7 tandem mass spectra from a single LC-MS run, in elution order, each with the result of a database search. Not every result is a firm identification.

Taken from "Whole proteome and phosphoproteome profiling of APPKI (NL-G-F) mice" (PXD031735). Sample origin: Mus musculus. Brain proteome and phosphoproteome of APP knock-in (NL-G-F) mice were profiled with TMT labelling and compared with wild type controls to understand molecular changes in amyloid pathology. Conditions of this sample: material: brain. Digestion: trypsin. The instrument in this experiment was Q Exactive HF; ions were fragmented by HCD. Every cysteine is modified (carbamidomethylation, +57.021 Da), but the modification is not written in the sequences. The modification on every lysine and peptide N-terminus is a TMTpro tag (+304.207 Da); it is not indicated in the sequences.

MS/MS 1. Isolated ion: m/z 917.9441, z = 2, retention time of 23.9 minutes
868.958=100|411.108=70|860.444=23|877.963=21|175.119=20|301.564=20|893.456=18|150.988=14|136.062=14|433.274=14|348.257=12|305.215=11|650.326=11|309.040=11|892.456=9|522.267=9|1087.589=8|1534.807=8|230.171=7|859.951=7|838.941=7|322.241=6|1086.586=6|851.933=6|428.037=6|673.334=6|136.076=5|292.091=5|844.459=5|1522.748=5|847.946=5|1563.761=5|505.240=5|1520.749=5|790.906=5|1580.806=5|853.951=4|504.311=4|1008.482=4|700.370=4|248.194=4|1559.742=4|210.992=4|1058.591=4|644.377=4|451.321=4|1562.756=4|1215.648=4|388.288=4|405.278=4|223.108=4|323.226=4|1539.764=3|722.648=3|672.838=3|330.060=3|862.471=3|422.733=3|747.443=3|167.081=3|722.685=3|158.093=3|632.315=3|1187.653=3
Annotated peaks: y1 +R = 175.12 | y4 +PSY = 522.27 | y5 +Q = 650.33 | y7 +LE = 892.46 | b1 +Q = 433.27 | b2 +A = 504.31 | y1-NH3 = 158.09 | y4-NH3 = 505.24 | y5-H2O = 632.32 | b5-H3PO4 = 844.46 | b7-H3PO4 = 1086.59 | a1 = 405.28 | imm. Y = 136.08 | intact tag = 305.22 | y7 M+1 = 893.46 | b7-H3PO4 M+1 = 1087.59
ID: QAS[+79.9663]RDLEQPSYR at M+1, 0.90
Protein's organism: Mus musculus

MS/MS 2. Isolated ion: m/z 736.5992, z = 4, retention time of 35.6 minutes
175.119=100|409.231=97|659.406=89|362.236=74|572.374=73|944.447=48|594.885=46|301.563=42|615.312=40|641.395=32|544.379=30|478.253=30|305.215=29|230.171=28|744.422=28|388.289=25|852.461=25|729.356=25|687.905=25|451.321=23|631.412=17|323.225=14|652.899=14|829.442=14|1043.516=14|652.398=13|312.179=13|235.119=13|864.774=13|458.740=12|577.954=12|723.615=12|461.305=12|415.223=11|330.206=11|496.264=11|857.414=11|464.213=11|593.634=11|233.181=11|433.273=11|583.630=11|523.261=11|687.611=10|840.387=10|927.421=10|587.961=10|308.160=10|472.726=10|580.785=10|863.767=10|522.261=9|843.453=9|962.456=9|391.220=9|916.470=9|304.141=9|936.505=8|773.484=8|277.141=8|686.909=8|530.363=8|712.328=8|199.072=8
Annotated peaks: y1 +R = 175.12 | y2 +H = 312.18 | y3 +P = 409.23 | b1 +G = 362.24 | b3 +PL = 572.37 | b4 +S = 659.41 | b6²⁺ +PK = 594.89 | b7²⁺ +D = 652.40 | y3-H2O = 391.22 | y4-H3PO4 = 478.25 | y5-H3PO4 = 615.31 | y5-H3PO4²⁺ = 308.16 | y6-H3PO4 = 729.36 | y7-H3PO4 = 857.41 | y8-H3PO4 = 944.45 | y8-H3PO4²⁺ = 472.73 | y9-H3PO4 = 1043.52 | y9-H3PO4²⁺ = 522.26 | b4-H2O = 641.40 | b8-H3PO4²⁺ = 686.91 | b9-H3PO4²⁺ = 744.42 | b11-H3PO4²⁺ = 852.46 | a3 = 544.38 | a4 = 631.41 | int PH = 235.12 | int PK = 530.36 | int PKDS[+79.9663]D = 927.42 | intact tag = 305.22 | b7²⁺ M+1 = 652.90
ID: GPLSPKDS[+79.9663]DSEVSQNHS[+79.9663]PHR at M+1, 0.95
Protein's organism: Mus musculus

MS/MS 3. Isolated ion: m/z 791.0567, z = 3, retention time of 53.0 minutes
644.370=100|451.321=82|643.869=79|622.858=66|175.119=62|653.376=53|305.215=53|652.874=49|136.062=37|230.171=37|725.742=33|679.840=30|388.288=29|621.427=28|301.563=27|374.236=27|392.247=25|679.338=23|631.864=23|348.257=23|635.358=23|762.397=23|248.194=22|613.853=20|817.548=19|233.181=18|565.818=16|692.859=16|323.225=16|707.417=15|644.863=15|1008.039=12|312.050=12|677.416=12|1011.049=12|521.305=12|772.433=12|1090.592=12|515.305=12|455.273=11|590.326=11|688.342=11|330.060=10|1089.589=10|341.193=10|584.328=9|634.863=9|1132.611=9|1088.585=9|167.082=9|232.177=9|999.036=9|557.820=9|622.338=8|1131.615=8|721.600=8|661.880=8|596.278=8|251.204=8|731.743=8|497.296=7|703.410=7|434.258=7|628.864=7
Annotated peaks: y1 +K = 451.32 | y3 +GL = 621.43 | y5 +PV = 817.55 | b1 +S = 392.25 | b3 +TE = 622.34 | b5-H3PO4 = 762.40 | intact tag = 305.22
ID: STEAS[+79.9663]PSRDAS[+79.9663]PVGLK at M+1, 0.40 / STEAS[+79.9663]PS[+79.9663]RDASPVGLK at M+1, 0.10
The doubt is over which residue is modified.

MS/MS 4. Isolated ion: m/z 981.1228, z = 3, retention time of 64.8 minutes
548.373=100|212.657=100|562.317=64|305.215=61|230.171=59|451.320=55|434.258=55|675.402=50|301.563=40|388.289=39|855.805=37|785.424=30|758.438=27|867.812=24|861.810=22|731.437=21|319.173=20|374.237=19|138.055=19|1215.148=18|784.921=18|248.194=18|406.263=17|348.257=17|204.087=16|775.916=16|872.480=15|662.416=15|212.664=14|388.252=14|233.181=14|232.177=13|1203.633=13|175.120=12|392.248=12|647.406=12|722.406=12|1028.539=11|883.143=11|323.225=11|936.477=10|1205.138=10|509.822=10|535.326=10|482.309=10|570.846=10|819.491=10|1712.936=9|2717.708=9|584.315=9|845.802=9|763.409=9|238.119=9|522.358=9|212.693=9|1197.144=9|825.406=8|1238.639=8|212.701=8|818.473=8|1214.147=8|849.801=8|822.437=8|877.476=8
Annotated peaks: y1 +K = 451.32 | y2 +P = 548.37 | y3 +N = 662.42 | b1 +E = 434.26 | b2 +Q = 562.32 | b3 +L = 675.40 | b4 +M[+15.9949] = 822.44 | b5 +N = 936.48 | y4-H3PO4 = 731.44 | y7-H3PO4²⁺ = 584.32 | b4-CH4SO = 758.44 | b5-CH4SO = 872.48 | a1 = 406.26 | a3 = 647.41 | intact tag = 305.22
ID: EQLM[+15.9949]NS[+79.9663]SLGSGTAS[+79.9663]LRS[+79.9663]NPK, 0.45 / EQLM[+15.9949]NSS[+79.9663]LGSGTAS[+79.9663]LRS[+79.9663]NPK, 0.30 / EQLM[+15.9949]NSSLGS[+79.9663]GTAS[+79.9663]LRS[+79.9663]NPK, 0.05 / EQLM[+15.9949]NSSLGSGT[+79.9663]AS[+79.9663]LRS[+79.9663]NPK, 0.05
The doubt is over which residue is modified.
Protein's organism: Mus musculus

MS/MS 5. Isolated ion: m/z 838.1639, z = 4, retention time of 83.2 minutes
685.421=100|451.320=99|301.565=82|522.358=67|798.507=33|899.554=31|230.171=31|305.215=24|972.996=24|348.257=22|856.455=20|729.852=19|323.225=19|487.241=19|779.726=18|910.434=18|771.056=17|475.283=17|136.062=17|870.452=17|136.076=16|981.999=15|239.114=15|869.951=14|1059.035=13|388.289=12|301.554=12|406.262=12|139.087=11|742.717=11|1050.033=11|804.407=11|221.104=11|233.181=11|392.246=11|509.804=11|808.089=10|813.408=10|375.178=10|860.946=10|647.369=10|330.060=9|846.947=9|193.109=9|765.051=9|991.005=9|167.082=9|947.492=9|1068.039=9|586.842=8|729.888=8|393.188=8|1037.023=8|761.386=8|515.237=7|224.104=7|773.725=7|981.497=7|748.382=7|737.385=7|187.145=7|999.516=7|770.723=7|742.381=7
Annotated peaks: y1 +K = 451.32 | y2 +A = 522.36 | y3 +Y = 685.42 | y4 +I = 798.51 | y5 +T = 899.55 | b1 +T = 406.26 | y6-H2O²⁺ = 509.80 | y8-H2O²⁺ = 586.84 | y12-NH3²⁺ = 804.41 | b2-H3PO4 = 475.28 | b13-H3PO4²⁺ = 813.41 | b14-H3PO4²⁺ = 869.95 | b14-NH3²⁺ = 910.43 | int HT-H2O = 221.10 | int HT = 239.11 | int PGHT = 393.19 | imm. Y = 136.08 | intact tag = 305.22 | b14-H3PO4²⁺ M+1 = 870.45
ID: TS[+79.9663]SESIYSRPGSSIPGS[+79.9663]PGHTIYAK at M+2, 0.45 / TSS[+79.9663]ESIYSRPGSSIPGS[+79.9663]PGHTIYAK at M+2, 0.15 / TSSES[+79.9663]IYSRPGSSIPGS[+79.9663]PGHTIYAK at M+2, 0.05
The doubt is over which residue is modified.

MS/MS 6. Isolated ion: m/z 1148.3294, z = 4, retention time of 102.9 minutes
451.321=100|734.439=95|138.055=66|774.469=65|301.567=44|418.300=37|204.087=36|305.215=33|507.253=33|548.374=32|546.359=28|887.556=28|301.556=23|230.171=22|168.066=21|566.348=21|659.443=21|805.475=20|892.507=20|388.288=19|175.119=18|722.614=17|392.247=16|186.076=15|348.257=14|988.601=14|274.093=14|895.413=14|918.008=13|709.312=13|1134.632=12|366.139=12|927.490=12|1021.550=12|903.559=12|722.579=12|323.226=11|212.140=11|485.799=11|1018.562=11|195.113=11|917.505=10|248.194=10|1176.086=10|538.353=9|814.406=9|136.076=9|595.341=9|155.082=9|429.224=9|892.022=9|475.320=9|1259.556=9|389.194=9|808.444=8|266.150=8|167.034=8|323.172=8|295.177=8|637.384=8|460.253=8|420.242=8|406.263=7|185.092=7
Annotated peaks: y1 +K = 451.32 | y2 +D = 566.35 | y3 +A = 637.38 | y4 +P = 734.44 | y5 +A = 805.48 | y6 +S = 892.51 | y7 +E = 1021.55 | y8 +L = 1134.63 | y15²⁺ = 917.51 | b1 +I = 418.30 | b2 +G = 475.32 | b3 +A = 546.36 | b4 +L = 659.44 | b5 +D = 774.47 | b6 +L = 887.56 | b7 +T = 988.60 | int SP = 185.09 | int PP = 195.11 | int PPPH = 429.22 | intact tag = 305.22 | y15²⁺ M+1 = 918.01
ID: IGALDLTNSSSSSSPTTTTHSPAAS[+79.9663]PPPHTAVLESAPADK at M+1, 0.20 / IGALDLTNSSSSSSPTTTTHS[+79.9663]PAASPPPHTAVLESAPADK at M+1, 0.20 / IGALDLTNSSSSSS[+79.9663]PTTTTHSPAASPPPHTAVLESAPADK at M+1, 0.20
The doubt is over which residue is modified.

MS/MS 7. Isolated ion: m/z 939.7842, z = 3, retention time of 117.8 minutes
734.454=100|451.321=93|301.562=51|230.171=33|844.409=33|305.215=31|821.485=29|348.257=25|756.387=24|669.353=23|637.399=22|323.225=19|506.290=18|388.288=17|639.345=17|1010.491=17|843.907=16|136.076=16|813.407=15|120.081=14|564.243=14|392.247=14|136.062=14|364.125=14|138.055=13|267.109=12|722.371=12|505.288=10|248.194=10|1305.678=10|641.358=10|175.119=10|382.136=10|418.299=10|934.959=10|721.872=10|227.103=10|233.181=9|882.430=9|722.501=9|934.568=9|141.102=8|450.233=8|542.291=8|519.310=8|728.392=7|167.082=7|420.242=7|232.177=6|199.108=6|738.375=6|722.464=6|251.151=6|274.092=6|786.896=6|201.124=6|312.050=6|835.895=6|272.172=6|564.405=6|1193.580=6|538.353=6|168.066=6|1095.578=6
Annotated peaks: y1 +K = 451.32 | y2 +W = 637.40 | y3 +P = 734.45 | y4 +S = 821.49 | y5 +L = 934.57 | b1 +S = 392.25 | b2 +N = 506.29 | b3 +Y = 669.35 | b4 +S = 756.39 | b5 +G = 813.41 | b4-H2O = 738.38 | b6-H3PO4 = 882.43 | b7-H3PO4 = 1010.49 | a3 = 641.36 | a4 = 728.39 | int LS = 201.12 | int LH = 251.15 | int HE = 267.11 | int HED-H2O = 364.13 | int HED = 382.14 | imm. Y = 136.08 | intact tag = 305.22
ID: SNYSGS[+79.9663]QLS[+79.9663]LHEDLSPWK at M+1, 0.98
Protein's organism: Mus musculus